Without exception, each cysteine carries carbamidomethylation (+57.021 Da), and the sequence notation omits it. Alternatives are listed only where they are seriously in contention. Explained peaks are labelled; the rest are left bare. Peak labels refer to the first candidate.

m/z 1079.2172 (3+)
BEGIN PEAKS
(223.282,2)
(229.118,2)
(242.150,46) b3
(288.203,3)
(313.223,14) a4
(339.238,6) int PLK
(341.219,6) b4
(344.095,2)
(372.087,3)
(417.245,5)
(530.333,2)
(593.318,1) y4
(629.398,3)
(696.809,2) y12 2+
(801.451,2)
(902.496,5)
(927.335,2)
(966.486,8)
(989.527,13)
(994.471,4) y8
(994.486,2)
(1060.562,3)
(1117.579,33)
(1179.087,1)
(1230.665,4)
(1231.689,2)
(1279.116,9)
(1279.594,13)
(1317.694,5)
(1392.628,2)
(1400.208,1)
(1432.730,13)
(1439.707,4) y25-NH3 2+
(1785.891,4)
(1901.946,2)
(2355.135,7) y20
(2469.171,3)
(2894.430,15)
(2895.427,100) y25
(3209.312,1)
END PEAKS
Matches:
#1 AGLVPLKSDANYFLIQLPEGDNSAEFRDR | 90%
Modifications: none | Elemental formula: C144H223N39O46 | Backbone bonds with an ion: 6 of 28 | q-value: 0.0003 | Protein match: Aminotransferase (NVIE_024330, A0A060HMI5) | Residues: 285-313 | Organism: Nitrososphaera viennensis | Neutral mass: 3234.630 Da

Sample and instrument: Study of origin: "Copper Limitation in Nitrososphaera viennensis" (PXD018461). The specimen is from Nitrososphaera viennensis EN76. The sample: strain: EN76; material: cells; treatment: copper limitation (TETA chelator); time: 13 days; extract: TRIzol protein extract. Peptides were generated by digestion with trypsin. The measurements were made on Q Exactive Plus. Where isotope peaks gave a fragment's charge, it was converted to its singly charged m/z.